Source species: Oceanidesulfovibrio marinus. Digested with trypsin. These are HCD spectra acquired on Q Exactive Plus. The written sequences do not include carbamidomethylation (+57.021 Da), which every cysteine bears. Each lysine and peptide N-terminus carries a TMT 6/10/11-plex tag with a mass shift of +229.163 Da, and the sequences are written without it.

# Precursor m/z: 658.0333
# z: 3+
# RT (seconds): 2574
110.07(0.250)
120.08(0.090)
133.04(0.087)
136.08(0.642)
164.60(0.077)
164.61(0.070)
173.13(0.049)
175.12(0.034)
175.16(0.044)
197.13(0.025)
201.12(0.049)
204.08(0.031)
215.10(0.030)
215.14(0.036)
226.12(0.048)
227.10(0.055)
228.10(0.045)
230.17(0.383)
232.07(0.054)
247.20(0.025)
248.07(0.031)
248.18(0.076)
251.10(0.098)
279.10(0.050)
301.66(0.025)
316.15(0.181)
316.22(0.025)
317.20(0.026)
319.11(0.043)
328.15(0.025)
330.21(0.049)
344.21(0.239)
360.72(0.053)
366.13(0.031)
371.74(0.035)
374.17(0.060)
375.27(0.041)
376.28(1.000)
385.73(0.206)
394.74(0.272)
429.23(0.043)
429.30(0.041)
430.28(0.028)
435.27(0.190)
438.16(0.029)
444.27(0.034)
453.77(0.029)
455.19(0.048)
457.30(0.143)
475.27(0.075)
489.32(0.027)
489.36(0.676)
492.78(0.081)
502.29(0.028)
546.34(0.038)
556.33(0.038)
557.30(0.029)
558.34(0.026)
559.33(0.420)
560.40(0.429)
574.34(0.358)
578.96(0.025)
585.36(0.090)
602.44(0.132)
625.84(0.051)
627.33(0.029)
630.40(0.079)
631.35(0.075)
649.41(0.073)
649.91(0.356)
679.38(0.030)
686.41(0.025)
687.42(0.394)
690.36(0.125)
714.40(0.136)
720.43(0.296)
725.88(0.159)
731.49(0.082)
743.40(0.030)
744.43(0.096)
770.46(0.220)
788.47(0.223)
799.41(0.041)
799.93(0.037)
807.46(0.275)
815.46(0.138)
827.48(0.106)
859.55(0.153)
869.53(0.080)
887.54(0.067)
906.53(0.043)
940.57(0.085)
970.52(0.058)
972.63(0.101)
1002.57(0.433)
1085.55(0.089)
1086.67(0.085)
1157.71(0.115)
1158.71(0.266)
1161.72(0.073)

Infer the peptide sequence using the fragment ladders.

The precursor at m/z 658.0333, charge 3+, has a neutral mass of 1971.078 Da.

y series, read from the C-terminus, starting from water plus a proton (19.018):
y1 376.28: +357.26 = K(+229.16)
y2 489.36: +113.08 = L/I
y3 560.40: +71.04 = A
y4 720.43: +160.03 = C(+57.02)
y5 807.46: +87.03 = S
y6 970.52: +163.06 = Y
y7 1085.55: +115.03 = D
Remainder from the last y ion to MH+: 886.54 = unidentified residues

b series, N-terminal end first, starting from the mass of a proton (1.007):
b1 317.20: +316.19 = S with the terminal +229.16
b3 475.27: +158.07 = perhaps A + S, or G + T (order unknown)
b4 574.34: +99.07 = V
b5 687.42: +113.08 = L/I
b6 788.47: +101.05 = T
b7 887.54: +99.07 = V
b8 1002.57: +115.03 = D

Reading, N- to C-terminus: S[158.07 Da]VLTVDYSCALK (unresolved stretches are given as masses). Mass does not tell L from I, so L stands for either.

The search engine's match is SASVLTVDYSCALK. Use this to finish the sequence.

AS accounts for the 158.07 gap (calc. 158.069).
Peptide mass: 1971.075 Da (calculated).

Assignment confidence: very strong
Annotated peaks: [(133.04, "imm. C(cam)"), (136.08, "imm. Y"), (173.13, "int TV-28"), (197.13, "int LT-18"), (201.12, "int TV"), (204.08, "int CA-28"), (215.10, "int VD"), (215.14, "int LT"), (230.17, "tag ion"), (232.07, "int CA"), (248.07, "int SC"), (251.10, "int YS"), (279.10, "int DY"), (316.15, "int TVD"), (317.20, "b1"), (319.11, "int SCA"), (360.72, "y4(2+)"), (366.13, "int DYS"), (376.28, "y1"), (429.23, "int LTVD"), (475.27, "b3"), (489.36, "y2"), (546.34, "a4"), (556.33, "b4-18"), (560.40, "y3"), (574.34, "b4"), (687.42, "b5"), (720.43, "y4"), (770.46, "b6-18"), (788.47, "b6"), (807.46, "y5"), (869.53, "b7-18"), (887.54, "b7"), (970.52, "y6"), (1002.57, "b8"), (1085.55, "y7")]
Another precursor seems to contribute: NLQELLK, charge 2, m/z 658.42; its peaks: b2 457.30, b3 585.36, y3 602.44, b4 714.40, y4 731.49, b5 827.48, y5 859.55, b6 940.57, y6 972.63